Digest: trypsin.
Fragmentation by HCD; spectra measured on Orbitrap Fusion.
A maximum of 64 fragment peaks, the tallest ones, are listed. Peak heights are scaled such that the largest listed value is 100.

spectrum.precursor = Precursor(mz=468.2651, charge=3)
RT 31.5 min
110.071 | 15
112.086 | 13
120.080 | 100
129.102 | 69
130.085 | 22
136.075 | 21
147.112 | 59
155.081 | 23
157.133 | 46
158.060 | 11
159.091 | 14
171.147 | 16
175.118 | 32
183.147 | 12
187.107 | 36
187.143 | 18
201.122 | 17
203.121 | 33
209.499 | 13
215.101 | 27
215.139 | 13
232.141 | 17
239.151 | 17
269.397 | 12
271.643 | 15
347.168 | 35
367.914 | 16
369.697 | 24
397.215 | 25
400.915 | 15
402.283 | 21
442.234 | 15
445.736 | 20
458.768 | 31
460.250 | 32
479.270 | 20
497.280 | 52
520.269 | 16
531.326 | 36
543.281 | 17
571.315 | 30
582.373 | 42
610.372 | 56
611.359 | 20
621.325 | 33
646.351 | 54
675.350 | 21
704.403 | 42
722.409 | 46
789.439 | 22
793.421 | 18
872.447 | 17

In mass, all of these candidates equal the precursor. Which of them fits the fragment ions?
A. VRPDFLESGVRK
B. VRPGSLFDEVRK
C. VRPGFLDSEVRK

B

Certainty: 99%
Fragment annotation:
- immonium R-NH3, 112.086
- b2-NH3++, 120.080
- y1-H2O, 129.102
- y1-NH3, 130.085
- y1, 147.112
- b2-NH3, 239.151
- y6++, 397.215
- y3, 402.283
- b5-H2O, 479.270
- b5, 497.280
- y4, 531.326
- a6, 582.373
- b6, 610.372
- y5, 646.351
- y6, 793.421